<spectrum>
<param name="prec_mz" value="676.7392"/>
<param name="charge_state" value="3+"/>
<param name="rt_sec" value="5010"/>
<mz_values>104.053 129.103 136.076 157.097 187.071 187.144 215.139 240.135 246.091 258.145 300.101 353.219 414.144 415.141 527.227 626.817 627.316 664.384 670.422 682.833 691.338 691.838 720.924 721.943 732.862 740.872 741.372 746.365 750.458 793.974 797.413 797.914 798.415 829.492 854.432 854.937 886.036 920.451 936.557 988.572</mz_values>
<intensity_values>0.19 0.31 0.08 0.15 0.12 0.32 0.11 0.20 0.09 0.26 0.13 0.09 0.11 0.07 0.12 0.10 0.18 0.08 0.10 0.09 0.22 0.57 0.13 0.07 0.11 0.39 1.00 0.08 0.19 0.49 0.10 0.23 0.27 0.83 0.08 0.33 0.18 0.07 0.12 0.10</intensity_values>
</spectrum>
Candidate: GVTIASGGVLPRIHPELLAK (0.90)
Mods: none
Elemental formula: C92H158N26O25
Precursor mass error: +3.3 ppm
Matched intensity: 34%
Cleavages seen: 6 of 19
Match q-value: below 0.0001
Protein match: Core histone macro-H2A.2 (Macroh2a2, Q8CCK0)
Residues: 97-116
Order not fixed by the main ion series: G1-V2, G8-K20
Ion assignments: 129.103 [a2+] | 157.097 [b2+] | 240.135 [b3-H2O+] | 258.145 [b3+] | 353.219 [b4-H2O+] | 721.943 [y13++] | 750.458 [y14++] | 793.974 [y15++] | 829.492 [y16++] | 886.036 [y17++] | 936.557 [y18++]

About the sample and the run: Biological source: Mus musculus. Conditions of this sample: strain: C57BL/10J; extract: SDS lysate, MED FASP LysC and trypsin digest. The protein sample was treated with trypsin for digestion. Acquired on Q Exactive HF with HCD.